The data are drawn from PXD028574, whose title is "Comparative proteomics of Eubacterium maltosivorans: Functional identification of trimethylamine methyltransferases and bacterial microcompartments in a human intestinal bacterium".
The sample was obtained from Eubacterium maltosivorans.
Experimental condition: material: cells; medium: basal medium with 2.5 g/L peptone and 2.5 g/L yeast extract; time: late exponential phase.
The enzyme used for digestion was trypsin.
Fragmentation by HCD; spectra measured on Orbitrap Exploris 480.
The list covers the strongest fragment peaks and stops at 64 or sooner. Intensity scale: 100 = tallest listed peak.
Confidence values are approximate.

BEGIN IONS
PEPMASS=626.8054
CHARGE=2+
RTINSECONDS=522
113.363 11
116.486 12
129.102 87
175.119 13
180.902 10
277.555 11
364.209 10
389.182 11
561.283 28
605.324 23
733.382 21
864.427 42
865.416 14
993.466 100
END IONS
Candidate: MKEMQSTLER (confidence 99%)
Modified residues: none
Chemical formula: C50H89N15O18S2
Theoretical neutral mass: 1251.5951 Da
Error: +0.9 ppm
Species: Eubacterium maltosivorans
Measured neutral mass: 1251.596 Da
Ion assignments:
175.119,y1+
605.324,y5+
733.382,y6+
864.427,y7+
993.466,y8+
561.283,y9++
389.182,b3+